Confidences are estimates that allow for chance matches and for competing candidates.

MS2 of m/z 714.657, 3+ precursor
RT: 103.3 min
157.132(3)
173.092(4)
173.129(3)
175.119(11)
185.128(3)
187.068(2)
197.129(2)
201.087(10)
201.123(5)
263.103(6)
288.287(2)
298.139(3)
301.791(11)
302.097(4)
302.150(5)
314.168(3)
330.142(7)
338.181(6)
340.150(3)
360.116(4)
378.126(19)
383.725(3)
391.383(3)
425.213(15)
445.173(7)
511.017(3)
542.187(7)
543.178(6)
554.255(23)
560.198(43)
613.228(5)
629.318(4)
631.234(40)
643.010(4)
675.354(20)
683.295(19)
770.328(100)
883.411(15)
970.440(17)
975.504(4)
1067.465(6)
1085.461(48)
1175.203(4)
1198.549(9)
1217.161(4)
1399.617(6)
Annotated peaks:
m/z 157.132: AI-CO internal
m/z 173.092: AE-CO internal
m/z 173.129: SL-CO internal
m/z 175.119: y1
m/z 185.128: AI internal
m/z 187.068: DA internal
m/z 201.087: AE internal
m/z 201.123: SL internal
m/z 263.103: FD internal
m/z 302.097: DDA internal
m/z 302.150: a3
m/z 314.168: IAE internal
m/z 330.142: b3
m/z 338.181: y2
m/z 378.126: FDD internal
m/z 425.213: y3
m/z 445.173: b4
m/z 542.187: b5-H2O
m/z 543.178: b5-NH3
m/z 554.255: y4
m/z 560.198: b5
m/z 613.228: b6-H2O
m/z 631.234: b6
m/z 683.295: y5
m/z 770.328: y6
m/z 883.411: y7
m/z 970.440: y8
m/z 1067.465: y9-H2O
m/z 1085.461: y9
m/z 1198.549: y10
Plausible peptides:
1. (pyro)-QAFDDAIAELDSLSEESYR	99%
Modified residues: cyclisation to pyroglutamate on the N-terminus
Formula: C92H136N22O37
Matched intensity: 85%
Observed mass: 2140.949 Da

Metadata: The sample was prepared from Sordaria macrospora. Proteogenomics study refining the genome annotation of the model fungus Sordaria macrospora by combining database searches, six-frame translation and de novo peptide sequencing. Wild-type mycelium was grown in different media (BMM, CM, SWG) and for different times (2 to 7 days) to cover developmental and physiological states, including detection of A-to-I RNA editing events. Sample details: strain: R19027 (wild type); genotype: wild type; genome: PRJNA391581; material: mycelium; time: 7 days; medium: BMM liquid medium; method: trypsin digestion, pH 8. Digestion was done with trypsin.